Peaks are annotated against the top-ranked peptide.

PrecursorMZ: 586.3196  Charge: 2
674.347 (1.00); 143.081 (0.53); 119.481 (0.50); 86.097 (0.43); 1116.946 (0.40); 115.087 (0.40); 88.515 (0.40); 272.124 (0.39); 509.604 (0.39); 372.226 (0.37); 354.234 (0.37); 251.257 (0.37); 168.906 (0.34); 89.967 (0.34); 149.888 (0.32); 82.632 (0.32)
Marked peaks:
674.347 y6
143.081 b2
86.097 imm L/I
115.087 a2
272.124 b3
372.226 y3
Shortlist:
1) AAELLSQSPQK 90%
Modifications: none; Formula: C50H86N14O18; Explained intensity: 45%; Bond coverage: 4 of 10; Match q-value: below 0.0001; Protein: Adenylate kinase (adkA, A0A060HR20); Position in protein: 25-35; Organism: Nitrososphaera viennensis; Measured neutral mass: 1170.625 Da

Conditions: The specimen is from Nitrososphaera viennensis EN76. Proteolysis: trypsin. The instrument used was Q Exactive Plus. These are deconvoluted peaks, so an ion of higher charge, the precursor included, can appear at its 1+ m/z.